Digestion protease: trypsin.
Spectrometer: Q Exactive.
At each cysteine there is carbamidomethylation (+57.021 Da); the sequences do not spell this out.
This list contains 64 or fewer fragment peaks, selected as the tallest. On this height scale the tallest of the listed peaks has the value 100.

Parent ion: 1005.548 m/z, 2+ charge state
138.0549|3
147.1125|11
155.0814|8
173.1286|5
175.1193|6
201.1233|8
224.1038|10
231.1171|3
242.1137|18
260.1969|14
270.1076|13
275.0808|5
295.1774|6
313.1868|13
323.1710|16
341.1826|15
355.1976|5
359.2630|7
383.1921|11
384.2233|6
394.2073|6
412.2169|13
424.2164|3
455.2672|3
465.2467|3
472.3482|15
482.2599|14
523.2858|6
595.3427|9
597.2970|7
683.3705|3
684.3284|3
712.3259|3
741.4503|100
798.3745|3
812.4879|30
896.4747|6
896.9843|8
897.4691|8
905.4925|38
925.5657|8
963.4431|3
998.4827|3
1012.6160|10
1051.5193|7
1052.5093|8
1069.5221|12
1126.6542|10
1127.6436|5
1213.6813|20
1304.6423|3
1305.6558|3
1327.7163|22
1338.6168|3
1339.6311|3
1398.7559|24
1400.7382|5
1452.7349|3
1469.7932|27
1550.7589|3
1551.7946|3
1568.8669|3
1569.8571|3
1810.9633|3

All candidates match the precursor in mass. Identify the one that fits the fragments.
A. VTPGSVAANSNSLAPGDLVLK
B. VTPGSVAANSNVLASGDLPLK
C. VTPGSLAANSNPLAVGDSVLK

A. Count the b and y ions that match: 19 for A, 14 for B and 7 for C.

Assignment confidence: 0.99
Fragment assignments:
- 147.1125: y1
- 155.0814: internal PG
- 173.1286: a2
- 201.1233: b2
- 224.1038: internal PGS-H2O
- 242.1137: internal PGS
- 260.1969: y2
- 270.1076: internal PGD
- 341.1826: internal PGSV
- 355.1976: b4
- 359.2630: y3
- 383.1921: internal PGDL
- 412.2169: internal PGSVA
- 424.2164: b5-H2O
- 472.3482: y4
- 482.2599: internal PGDLV
- 523.2858: b6-H2O
- 595.3427: internal PGDLVL
- 683.3705: b8
- 741.4503: y7
- 812.4879: y8
- 896.4747: y19-H2O^2
- 896.9843: y19-NH3^2
- 905.4925: y19^2
- 925.5657: y9
- 998.4827: b11
- 1012.6160: y10
- 1126.6542: y11
- 1213.6813: y12
- 1327.7163: y13
- 1398.7559: y14
- 1469.7932: y15
- 1568.8669: y16
- 1569.8571: y16 13C